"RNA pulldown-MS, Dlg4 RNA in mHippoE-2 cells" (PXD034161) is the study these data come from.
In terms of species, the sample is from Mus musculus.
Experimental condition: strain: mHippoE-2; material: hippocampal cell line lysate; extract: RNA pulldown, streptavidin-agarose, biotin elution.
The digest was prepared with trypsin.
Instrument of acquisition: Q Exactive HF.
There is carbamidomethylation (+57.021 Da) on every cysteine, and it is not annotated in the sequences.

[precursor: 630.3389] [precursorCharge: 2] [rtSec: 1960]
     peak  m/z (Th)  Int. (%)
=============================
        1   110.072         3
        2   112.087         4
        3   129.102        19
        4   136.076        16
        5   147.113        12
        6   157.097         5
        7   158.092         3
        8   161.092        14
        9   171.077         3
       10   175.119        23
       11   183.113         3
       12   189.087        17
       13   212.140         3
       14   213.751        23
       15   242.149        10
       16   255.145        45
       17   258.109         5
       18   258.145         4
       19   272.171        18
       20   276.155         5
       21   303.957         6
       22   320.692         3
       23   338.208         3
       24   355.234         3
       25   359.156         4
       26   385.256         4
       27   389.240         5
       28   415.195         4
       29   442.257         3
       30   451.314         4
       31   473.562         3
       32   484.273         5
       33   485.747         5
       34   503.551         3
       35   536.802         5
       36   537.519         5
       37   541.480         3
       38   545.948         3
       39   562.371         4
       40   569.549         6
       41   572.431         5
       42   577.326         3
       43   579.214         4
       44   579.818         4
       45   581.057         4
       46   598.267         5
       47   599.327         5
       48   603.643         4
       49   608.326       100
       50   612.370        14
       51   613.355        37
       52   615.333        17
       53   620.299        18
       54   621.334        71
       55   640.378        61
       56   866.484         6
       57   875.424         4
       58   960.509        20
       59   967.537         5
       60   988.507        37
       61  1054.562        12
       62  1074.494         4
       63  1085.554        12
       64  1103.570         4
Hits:
1) TSSTSRPASLPR	confident, 99%
Calculated monoisotopic mass: 1258.6630 Da | Mass error: +0.2 ppm | Intensity explained: 53% | Backbone bonds with an ion: 7 of 11 | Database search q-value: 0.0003 | From protein: Cytospin-A (Specc1l, Q2KN98) | Organism: Mus musculus
Annotated peaks: 112.087 = imm R-NH3, 158.092 = y1-NH3, 161.092 = a2, 171.077 = b2-H2O, 175.119 = y1, 189.087 = b2, 255.145 = y2-NH3, 258.109 = b3-H2O, 272.171 = y2, 320.692 = y6 2+, 359.156 = b4-H2O, 385.256 = y3, 442.257 = y8 2+, 484.273 = y9-NH3 2+, 485.747 = b10-H2O 2+, 579.818 = y11 2+, 620.299 = b6, 621.334 = precursor-H2O 2+, 640.378 = y6, 866.484 = y8-NH3, 875.424 = b9, 960.509 = a10, 967.537 = y9-NH3, 988.507 = b10, 1054.562 = y10-NH3, 1085.554 = b11